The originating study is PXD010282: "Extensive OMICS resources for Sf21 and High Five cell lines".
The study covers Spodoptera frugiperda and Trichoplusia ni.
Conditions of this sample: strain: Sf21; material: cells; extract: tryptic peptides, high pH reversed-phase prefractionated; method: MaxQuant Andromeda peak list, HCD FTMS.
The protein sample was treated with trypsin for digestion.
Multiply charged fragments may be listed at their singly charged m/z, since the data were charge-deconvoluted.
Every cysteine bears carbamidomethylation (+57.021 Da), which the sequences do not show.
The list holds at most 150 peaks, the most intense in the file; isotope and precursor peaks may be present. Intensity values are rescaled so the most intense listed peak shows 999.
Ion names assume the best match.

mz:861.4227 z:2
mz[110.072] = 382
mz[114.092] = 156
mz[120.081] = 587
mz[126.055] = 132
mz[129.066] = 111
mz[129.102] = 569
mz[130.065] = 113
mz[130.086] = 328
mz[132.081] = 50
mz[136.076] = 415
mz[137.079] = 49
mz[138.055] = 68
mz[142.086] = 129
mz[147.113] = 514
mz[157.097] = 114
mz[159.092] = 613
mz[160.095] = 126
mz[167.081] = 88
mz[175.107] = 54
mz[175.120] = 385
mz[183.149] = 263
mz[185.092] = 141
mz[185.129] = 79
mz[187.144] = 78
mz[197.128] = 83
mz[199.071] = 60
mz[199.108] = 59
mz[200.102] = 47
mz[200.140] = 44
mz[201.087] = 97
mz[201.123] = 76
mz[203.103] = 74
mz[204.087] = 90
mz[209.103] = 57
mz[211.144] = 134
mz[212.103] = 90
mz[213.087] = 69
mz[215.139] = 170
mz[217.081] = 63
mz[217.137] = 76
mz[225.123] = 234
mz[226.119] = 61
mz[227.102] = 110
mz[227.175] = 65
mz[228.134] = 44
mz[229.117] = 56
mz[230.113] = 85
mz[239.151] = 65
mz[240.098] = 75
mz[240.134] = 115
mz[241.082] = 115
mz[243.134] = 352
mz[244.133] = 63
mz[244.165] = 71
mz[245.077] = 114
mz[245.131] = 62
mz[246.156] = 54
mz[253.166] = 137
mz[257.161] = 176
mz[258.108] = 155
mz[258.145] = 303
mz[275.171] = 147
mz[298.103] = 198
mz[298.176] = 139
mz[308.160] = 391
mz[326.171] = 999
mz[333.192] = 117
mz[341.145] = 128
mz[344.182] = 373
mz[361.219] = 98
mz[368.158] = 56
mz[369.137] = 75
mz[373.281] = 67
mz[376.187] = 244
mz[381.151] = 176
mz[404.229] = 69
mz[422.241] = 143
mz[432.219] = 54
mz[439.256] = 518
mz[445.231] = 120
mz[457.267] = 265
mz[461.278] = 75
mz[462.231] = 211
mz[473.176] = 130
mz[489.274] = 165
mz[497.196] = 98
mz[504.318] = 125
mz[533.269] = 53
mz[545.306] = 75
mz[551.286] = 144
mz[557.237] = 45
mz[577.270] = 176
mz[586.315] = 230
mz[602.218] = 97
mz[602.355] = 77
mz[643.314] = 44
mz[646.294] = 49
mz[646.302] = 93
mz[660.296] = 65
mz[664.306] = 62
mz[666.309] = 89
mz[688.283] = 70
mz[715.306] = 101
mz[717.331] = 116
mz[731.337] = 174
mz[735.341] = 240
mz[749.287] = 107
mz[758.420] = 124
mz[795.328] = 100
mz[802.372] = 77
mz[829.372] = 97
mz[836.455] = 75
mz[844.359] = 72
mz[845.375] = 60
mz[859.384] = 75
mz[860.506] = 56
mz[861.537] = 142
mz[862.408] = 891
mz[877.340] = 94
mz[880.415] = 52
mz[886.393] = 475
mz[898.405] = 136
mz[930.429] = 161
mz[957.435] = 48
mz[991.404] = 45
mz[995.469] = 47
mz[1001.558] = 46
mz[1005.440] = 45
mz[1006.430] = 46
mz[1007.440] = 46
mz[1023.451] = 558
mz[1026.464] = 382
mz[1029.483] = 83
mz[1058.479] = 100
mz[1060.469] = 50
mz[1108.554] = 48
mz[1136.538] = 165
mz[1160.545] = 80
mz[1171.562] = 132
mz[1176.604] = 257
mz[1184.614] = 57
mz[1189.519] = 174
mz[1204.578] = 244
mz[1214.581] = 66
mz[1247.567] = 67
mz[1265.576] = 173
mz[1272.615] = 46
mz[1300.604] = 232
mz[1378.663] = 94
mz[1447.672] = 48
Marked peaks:
  110.072 imm H
  114.092 a1
  120.081 imm F
  129.102 y1-18
  130.086 y1-17
  136.076 imm Y
  137.079 imm Y+i
  142.086 b1
  147.113 y1
  175.107 int. TT-28
  185.092 int. TT-18
  203.103 int. TT
  215.139 a2
  217.081 int. DE-28
  225.123 b2-18
  243.134 b2
  245.077 int. DE
  257.161 y2-18
  258.145 y2-17
  275.171 y2
  326.171 b3-18
  344.182 b3
  404.229 y3-18
  422.241 y3
  439.256 b4-18
  445.231 int. TTLE
  457.267 b4
  473.176 int. HGYD
  533.269 y4-18
  551.286 y4
  586.315 b5
  666.309 y5
  829.372 y6
  836.455 b7
  886.393 y7
  1005.440 y8-18
  1006.430 y8-17
  1007.440 y8-17+i
  1023.451 y8
  1136.538 y9
  1171.562 b10
  1247.567 y10-18
  1265.576 y10
  1272.615 a11
  1300.604 b11
  1378.663 y11
  1447.672 b12
Interpretation: (ac)-VTTLELHGYDEFQK
Estimated confidence: 0.99
Modified residues: acetylation on the N-terminus
Molecular formula: C78H116N18O26
Precursor error: +0.0 ppm
Share of listed intensity explained: 46%
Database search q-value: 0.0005
Protein's organism: Spodoptera frugiperda
Observed mass: 1720.831 Da